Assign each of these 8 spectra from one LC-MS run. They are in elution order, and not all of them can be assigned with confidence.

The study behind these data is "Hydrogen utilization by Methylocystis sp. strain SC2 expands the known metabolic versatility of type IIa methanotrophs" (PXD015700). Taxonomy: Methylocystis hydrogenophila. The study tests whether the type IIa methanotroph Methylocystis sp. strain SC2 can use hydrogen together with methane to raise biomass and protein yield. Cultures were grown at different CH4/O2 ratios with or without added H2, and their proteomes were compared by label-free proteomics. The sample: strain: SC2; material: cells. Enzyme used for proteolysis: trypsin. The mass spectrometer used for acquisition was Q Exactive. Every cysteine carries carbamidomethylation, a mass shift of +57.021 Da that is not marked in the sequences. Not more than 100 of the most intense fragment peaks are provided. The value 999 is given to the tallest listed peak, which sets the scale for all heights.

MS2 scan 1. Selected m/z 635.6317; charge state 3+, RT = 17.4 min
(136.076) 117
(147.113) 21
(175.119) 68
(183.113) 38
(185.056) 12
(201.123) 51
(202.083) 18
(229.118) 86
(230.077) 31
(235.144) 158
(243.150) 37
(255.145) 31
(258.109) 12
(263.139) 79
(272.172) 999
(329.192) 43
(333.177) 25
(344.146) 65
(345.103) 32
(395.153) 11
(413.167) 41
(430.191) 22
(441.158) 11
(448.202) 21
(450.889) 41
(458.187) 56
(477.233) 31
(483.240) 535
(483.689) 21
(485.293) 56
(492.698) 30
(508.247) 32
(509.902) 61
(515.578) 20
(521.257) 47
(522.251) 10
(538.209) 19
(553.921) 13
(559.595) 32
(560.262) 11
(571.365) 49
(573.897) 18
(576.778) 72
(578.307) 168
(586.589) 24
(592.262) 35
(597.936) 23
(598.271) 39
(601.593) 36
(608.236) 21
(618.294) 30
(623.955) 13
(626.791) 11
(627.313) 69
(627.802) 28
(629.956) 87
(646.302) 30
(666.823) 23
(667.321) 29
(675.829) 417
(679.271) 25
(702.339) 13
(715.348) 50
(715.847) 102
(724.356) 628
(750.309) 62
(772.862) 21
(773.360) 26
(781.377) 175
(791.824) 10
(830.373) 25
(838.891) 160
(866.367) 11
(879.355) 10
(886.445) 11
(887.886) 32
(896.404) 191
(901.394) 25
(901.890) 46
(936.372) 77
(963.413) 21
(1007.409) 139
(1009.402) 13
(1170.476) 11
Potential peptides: no reliable match

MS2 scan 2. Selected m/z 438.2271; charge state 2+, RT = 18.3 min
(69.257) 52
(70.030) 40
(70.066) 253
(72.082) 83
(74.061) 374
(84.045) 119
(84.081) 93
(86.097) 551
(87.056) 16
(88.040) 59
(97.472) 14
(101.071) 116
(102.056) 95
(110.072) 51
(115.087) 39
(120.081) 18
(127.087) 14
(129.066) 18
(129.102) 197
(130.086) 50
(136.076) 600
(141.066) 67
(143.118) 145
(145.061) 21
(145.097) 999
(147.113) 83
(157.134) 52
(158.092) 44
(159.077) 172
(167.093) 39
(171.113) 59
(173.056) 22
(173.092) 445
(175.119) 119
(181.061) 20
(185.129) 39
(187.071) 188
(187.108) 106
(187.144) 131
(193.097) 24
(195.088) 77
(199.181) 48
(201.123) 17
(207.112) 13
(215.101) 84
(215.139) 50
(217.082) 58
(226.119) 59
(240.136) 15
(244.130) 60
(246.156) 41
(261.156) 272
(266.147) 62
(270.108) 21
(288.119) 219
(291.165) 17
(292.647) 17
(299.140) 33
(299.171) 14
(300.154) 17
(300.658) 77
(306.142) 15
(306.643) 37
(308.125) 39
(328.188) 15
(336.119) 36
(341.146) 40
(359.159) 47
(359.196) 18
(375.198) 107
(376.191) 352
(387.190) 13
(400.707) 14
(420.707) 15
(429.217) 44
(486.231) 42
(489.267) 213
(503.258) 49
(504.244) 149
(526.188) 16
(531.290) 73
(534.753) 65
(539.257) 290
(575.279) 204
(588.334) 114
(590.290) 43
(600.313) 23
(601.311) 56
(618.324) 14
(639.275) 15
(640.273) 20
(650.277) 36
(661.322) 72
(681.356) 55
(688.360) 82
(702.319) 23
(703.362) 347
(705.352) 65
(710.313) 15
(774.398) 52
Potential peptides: no confident match

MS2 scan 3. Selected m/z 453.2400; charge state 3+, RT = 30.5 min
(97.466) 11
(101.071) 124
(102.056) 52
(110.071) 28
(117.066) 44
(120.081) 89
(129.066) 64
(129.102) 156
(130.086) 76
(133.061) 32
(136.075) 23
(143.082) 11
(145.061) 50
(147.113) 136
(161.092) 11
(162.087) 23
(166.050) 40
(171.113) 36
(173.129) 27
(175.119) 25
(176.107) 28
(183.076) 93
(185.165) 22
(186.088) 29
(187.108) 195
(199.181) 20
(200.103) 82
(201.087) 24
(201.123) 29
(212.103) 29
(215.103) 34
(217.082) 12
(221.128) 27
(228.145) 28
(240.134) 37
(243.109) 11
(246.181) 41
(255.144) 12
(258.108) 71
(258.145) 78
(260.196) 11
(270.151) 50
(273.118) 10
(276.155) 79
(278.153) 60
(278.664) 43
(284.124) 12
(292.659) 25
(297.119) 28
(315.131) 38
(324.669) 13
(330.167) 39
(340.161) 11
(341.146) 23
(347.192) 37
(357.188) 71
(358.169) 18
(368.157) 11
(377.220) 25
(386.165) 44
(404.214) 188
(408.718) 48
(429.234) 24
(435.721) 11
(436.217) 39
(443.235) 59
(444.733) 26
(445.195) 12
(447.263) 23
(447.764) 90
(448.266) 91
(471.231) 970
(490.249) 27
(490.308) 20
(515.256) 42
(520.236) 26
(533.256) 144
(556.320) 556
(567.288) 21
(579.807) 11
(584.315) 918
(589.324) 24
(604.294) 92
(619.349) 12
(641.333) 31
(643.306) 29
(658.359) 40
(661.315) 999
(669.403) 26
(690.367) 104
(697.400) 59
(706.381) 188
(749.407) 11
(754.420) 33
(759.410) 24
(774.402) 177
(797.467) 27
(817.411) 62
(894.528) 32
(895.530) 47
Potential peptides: {"RAENIIGAEGAEK": "tentative, 50%", "RAENILGAEGAEK": "tentative, 50%"}
Explained peaks for the first candidate: 101.071 internal GA-CO | 102.056 Imm-E | 129.066 internal GA | 129.102 y(1)-H2O | 130.086 y(1)-NH3 | 147.113 y(1) | 171.113 internal IG | 183.076 internal AE-H2O | 201.087 internal AE | 228.145 b(2) | 258.108 internal GAE | 258.145 y(2)-H2O | 276.155 y(2) | 292.659 b(5) 2+ | 297.119 internal AEN-H2O | 315.131 internal AEN | 330.167 y(3)-NH3 | 340.161 b(3)-NH3 | 347.192 y(3) | 357.188 b(3) | 404.214 y(4) | 443.235 a(4) | 471.231 b(4) | 533.256 y(5) | 556.320 a(5) | 567.288 b(5)-NH3 | 584.315 b(5) | 604.294 y(6) | 643.306 y(7)-H2O | 661.315 y(7) | 669.403 a(6) | 697.400 b(6) | 754.420 b(7) | 774.402 y(8)

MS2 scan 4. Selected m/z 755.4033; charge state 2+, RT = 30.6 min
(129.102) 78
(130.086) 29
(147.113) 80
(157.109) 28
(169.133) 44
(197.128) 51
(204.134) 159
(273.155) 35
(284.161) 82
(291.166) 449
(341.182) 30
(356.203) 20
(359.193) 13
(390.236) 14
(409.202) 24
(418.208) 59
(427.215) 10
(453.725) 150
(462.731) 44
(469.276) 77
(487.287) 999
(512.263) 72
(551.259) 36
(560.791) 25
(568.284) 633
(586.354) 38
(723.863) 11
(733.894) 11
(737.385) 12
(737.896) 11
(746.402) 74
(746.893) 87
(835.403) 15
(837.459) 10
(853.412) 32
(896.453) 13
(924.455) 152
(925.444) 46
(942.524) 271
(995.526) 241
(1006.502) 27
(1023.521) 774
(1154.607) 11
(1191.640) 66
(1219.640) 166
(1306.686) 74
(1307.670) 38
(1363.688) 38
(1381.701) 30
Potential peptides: not identified

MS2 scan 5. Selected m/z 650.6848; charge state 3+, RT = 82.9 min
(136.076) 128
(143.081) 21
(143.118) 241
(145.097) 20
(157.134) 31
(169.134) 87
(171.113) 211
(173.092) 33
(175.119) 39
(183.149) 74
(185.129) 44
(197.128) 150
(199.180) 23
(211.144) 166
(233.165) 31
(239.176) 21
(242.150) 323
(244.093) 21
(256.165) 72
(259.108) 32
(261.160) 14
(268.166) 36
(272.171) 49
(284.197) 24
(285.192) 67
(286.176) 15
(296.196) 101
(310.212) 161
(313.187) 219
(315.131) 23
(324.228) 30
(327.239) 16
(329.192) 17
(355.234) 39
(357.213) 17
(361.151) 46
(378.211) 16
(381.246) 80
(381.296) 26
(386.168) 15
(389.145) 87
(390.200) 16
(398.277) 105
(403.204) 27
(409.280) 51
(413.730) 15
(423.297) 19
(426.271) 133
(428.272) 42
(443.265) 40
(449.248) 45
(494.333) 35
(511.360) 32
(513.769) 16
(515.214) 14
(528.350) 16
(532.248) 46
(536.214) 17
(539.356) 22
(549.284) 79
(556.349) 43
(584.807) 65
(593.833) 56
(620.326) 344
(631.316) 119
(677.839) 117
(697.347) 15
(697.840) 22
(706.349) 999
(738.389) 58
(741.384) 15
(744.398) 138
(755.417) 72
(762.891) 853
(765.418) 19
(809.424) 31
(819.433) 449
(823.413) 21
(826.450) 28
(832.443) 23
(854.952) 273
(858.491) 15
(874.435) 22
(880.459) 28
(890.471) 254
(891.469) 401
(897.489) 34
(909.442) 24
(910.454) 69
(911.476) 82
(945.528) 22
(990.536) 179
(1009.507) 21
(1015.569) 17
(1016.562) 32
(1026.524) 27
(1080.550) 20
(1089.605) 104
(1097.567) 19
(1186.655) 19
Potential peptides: {"GLAALLGDAAADAAP(+15.99)VERPR": "fair, 65%"}
Explained peaks: 143.081 internal AA | 143.118 a(2) | 157.134 internal LA-CO | 171.113 b(2) | 175.119 y(1) | 185.129 internal LA | 242.150 b(3) | 244.093 internal GDA | 256.165 internal LAA | 272.171 y(2) | 284.197 internal LLG | 285.192 a(4) | 313.187 b(4) | 315.131 internal GDAA | 355.234 internal ALLG | 398.277 a(5) | 426.271 b(5) | 428.272 y(3) | 511.360 a(6) | 513.769 y(9) 2+ | 539.356 b(6) | 549.284 y(10) 2+ | 584.807 y(11) 2+ | 620.326 y(12) 2+ | 677.839 y(13) 2+ | 697.347 y(14)-H2O 2+ | 697.840 y(14)-NH3 2+ | 706.349 y(14) 2+ | 762.891 y(15) 2+ | 819.433 y(16) 2+ | 854.952 y(17) 2+ | 890.471 y(18) 2+ | 1009.507 y(9)-NH3 | 1026.524 y(9) | 1080.550 y(10)-NH3 | 1097.567 y(10)

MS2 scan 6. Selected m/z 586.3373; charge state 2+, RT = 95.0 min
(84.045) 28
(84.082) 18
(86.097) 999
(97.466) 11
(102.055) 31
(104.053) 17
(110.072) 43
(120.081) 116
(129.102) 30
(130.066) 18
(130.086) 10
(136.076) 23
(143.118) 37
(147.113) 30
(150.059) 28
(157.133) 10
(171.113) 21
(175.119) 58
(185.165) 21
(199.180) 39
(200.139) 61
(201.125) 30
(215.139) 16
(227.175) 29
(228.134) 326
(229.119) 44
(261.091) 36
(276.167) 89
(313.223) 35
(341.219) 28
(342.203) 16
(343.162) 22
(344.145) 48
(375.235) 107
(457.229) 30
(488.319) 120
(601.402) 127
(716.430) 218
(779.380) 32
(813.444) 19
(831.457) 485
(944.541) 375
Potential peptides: {"GGILDDLLVTR": "firm, 99%"}
Explained intensity: 86%; Bonds covered: 8 of 10
Explained peaks: 86.097 Imm-L/I | 143.118 internal GI-CO | 171.113 internal GI | 175.119 y(1) | 199.180 internal IL-CO | 200.139 a(3) | 201.125 internal VT | 227.175 internal IL | 228.134 b(3) | 229.119 internal LD | 276.167 y(2) | 313.223 a(4) | 341.219 b(4) | 342.203 internal ILD | 344.145 internal LDD | 375.235 y(3) | 457.229 internal ILDD | 488.319 y(4) | 601.402 y(5) | 716.430 y(6) | 813.444 y(7)-H2O | 831.457 y(7) | 944.541 y(8)

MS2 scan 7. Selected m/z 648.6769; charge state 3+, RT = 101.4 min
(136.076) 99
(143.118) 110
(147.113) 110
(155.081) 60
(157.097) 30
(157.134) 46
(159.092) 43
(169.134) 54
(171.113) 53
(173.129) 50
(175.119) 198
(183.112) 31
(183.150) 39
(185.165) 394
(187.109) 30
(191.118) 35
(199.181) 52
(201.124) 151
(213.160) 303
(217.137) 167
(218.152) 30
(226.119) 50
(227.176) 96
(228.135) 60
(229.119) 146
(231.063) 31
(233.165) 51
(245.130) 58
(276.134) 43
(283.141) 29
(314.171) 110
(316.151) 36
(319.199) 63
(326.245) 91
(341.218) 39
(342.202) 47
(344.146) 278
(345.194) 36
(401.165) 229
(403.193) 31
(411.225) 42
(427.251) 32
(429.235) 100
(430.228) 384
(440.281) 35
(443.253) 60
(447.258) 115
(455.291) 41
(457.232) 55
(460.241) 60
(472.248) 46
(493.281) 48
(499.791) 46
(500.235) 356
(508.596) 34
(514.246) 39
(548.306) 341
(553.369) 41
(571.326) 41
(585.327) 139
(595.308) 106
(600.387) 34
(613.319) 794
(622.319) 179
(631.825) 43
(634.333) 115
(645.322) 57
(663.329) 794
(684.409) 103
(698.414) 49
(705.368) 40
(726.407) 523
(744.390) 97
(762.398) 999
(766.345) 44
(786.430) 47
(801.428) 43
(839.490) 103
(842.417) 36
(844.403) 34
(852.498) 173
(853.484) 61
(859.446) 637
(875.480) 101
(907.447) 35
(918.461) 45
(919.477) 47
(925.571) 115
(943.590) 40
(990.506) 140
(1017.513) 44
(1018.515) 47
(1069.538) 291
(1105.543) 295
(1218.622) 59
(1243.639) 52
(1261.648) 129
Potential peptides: {"PSSEVLIIDDLVDTGATAK": "firm, 99%"}
Explained intensity: 65%; Bonds covered: 14 of 18
Explained peaks: 147.113 y(1) | 157.097 a(2) | 185.165 internal VL-CO | 187.109 y(4)-NH3 2+ | 199.181 internal LI-CO | 201.124 y(2)-NH3 | 213.160 internal VL | 218.152 y(2) | 227.176 internal LI | 229.119 internal EV | 231.063 internal DD | 316.151 internal SEV | 319.199 y(3) | 326.245 internal VLI | 342.202 internal EVL | 344.146 internal IDD | 401.165 b(4) | 429.235 y(9)-H2O 2+ | 430.228 y(5)-NH3 | 447.258 y(5) | 457.232 internal IIDD | 500.235 b(5) | 548.306 y(6) | 585.327 a(6) | 595.308 b(6)-H2O | 613.319 b(6) | 645.322 y(7)-H2O | 663.329 y(7) | 726.407 b(7) | 744.390 y(8)-H2O | 762.398 y(8) | 839.490 b(8) | 875.480 y(9) | 990.506 y(10) | 1069.538 b(10) | 1105.543 y(11) | 1218.622 y(12)

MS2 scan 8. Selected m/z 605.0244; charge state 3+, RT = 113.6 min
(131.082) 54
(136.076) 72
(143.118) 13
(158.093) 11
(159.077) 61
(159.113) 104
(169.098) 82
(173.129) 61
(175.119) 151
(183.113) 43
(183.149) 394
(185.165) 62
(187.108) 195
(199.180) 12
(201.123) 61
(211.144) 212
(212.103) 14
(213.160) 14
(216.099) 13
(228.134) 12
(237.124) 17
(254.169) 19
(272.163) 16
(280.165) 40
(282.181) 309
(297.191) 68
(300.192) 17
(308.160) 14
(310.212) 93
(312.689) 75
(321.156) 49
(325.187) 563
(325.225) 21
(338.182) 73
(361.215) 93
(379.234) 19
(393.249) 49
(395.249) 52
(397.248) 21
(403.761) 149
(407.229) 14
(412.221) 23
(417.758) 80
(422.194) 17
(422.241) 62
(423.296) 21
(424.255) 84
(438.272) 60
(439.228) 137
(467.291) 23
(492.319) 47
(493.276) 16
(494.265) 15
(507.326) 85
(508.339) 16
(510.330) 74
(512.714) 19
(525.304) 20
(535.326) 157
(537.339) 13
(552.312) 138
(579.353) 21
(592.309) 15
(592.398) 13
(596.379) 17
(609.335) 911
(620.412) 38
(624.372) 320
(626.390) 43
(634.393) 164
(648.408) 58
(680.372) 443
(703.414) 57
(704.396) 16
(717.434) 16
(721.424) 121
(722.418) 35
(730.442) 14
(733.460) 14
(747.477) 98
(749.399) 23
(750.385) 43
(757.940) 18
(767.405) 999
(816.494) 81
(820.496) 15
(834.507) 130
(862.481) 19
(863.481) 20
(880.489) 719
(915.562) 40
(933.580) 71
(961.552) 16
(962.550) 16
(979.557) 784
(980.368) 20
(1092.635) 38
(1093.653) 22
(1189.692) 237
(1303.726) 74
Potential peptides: no peptide assigned